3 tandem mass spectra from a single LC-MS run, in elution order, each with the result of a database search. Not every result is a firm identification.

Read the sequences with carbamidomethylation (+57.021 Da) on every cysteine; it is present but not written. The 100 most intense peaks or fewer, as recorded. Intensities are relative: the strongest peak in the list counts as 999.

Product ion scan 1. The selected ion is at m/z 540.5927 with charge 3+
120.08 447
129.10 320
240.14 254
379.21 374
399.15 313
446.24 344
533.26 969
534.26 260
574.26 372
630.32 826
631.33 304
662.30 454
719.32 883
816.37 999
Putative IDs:
* QLHPDVNPGEDAAEK, probability 90%
Precursor error: -1.5 ppm
Bond coverage: 4 of 14
Precursor neutral mass: 1618.756 Da
Order taken from the database: Q1-H3, P4-N7, E10-K15
Fragment annotation: 662.30 (y6) | 719.32 (y7) | 816.37 (y8) | 379.21 (b3) | 129.10 (y1-H2O) | 574.26 (b5-NH3) | 399.15 (internal-PGED)

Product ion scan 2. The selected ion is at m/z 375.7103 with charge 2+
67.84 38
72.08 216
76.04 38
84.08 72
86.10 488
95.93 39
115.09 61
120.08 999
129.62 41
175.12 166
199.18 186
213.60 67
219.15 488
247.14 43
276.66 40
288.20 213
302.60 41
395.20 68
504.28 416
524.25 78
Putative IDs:
* VFGSAAAK, probability 60%
Precursor neutral mass: 749.406 Da
Fragment annotation: 504.28 (y6) | 247.14 (b2) | 219.15 (a2) | 72.08 (imm(V)) | 84.08 (imm(K-NH3)) | 120.08 (imm(F))

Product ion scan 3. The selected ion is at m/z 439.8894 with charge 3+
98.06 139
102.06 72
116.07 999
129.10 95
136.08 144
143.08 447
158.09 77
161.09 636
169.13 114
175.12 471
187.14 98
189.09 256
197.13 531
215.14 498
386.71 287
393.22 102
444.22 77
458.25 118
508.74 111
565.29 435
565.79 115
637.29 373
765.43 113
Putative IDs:
* STLEDGRTPWR, probability 99%
Precursor error: -0.7 ppm
Bond coverage: 6 of 10
Precursor neutral mass: 1316.646 Da
Order taken from the database: S1-T2, G6-T8, P9-W10
Fragment annotation: 175.12 (y1) | 458.25 (y3) | 386.71 (y6 2+) | 444.22 (y7 2+) | 508.74 (y8 2+) | 565.29 (y9 2+) | 189.09 (b2) | 158.09 (y1-NH3) | 161.09 (a2) | 102.06 (imm(E)) | 565.79 (y9 2+ isotope)

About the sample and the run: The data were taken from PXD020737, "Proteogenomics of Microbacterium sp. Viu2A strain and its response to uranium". Biological source: Microbacterium sp. Sample details: strain: Viu2A. Proteins were proteolysed with trypsin. Acquisition was done on Q Exactive HF.